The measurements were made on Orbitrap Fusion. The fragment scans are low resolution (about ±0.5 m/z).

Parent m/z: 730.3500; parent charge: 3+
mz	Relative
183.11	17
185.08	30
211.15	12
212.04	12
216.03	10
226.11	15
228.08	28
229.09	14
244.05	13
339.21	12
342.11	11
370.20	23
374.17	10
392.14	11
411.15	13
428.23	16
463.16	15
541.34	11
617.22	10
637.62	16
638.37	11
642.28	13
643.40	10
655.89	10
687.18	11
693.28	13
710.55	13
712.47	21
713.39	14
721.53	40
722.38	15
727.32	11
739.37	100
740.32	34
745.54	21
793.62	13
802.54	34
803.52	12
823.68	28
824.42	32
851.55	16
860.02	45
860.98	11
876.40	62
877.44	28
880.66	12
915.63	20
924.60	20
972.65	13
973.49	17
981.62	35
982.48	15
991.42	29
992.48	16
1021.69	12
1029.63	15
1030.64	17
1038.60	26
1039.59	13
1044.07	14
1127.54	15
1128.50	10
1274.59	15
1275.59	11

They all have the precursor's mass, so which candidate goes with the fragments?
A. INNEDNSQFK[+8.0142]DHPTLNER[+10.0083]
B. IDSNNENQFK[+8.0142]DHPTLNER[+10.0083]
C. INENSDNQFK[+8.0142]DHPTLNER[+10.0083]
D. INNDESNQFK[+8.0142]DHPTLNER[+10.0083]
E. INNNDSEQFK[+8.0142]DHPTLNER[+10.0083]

A, namely INNEDNSQFK[+8.0142]DHPTLNER[+10.0083]. Compare the matched b and y ions: 21 for A, 17 for B, 17 for C, 19 for D and 18 for E.

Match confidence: 99%
Fragment matches:
185.08,y1
228.08,b2
342.11,b3
370.20,y6 2+
411.15,y3-NH3
428.23,y3
541.34,y4
642.28,y5
739.37,y6
740.32,y6 13C
745.54,y12 2+
802.54,y13 2+
860.02,y14 2+
876.40,y7
877.44,y7 13C
924.60,y15 2+
981.62,y16 2+
991.42,y8
992.48,y8 13C
1038.60,y17 2+
1127.54,y9
1128.50,y9 13C
1274.59,y10
1275.59,y10 13C